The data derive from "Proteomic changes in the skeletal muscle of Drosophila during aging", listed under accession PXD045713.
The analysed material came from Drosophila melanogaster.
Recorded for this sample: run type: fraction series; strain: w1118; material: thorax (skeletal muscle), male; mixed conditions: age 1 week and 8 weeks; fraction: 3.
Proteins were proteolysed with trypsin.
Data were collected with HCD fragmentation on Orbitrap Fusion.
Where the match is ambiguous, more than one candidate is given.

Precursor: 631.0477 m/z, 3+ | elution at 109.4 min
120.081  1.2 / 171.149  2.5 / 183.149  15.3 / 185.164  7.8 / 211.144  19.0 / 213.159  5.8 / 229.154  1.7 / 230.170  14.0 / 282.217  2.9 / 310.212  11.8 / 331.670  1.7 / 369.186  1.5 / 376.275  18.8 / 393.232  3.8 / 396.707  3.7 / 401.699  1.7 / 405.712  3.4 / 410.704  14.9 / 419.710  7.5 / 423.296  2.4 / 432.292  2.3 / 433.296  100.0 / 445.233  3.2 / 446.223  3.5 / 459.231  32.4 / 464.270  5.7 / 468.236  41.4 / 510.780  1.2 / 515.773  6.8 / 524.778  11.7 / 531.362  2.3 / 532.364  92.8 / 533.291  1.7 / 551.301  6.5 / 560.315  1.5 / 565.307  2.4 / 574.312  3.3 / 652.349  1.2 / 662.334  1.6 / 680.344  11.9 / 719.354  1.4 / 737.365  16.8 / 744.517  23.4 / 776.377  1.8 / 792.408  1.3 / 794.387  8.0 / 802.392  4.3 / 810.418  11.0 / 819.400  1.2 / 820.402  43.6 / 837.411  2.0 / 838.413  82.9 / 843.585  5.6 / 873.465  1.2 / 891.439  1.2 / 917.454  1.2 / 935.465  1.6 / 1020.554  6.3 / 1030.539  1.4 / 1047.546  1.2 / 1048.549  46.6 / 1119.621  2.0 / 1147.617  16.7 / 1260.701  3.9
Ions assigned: 183.15 -> internal PL-CO, 185.16 -> internal LV-CO, 211.14 -> internal PL, 213.16 -> internal LV, 230.17 -> tag ion, 310.21 -> internal PLV, 376.28 -> y1, 393.23 -> b1, 423.30 -> internal PLVL, 433.30 -> y2, 464.27 -> b2, 532.36 -> y3, 533.29 -> b3-H2O, 551.30 -> b3, 652.35 -> a4, 662.33 -> b4-H2O, 680.34 -> b4, 719.35 -> b5-H2O, 737.37 -> b5, 744.52 -> y5, 810.42 -> a6, 820.40 -> b6-H2O, 838.41 -> b6, 843.59 -> y6, 917.45 -> b7-H2O, 935.47 -> b7, 1020.55 -> a8, 1030.54 -> b8-H2O, 1048.55 -> b8, 1119.62 -> a9, 1147.62 -> b9, 1260.70 -> b10
Assignment: [+229.1629]-YASEGTPLVLVVGK[+229.1629] (99%)
Modifications: a TMT 6/10/11-plex tag on the N-terminus and a TMT 6/10/11-plex tag on K14
Chemical formula: C82[13C]8H149N17[15N]2O24
Calculated mass: 1890.1232 Da
Error: -1.0 ppm
Share of listed intensity explained: 77%
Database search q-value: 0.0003
Measured neutral mass: 1890.121 Da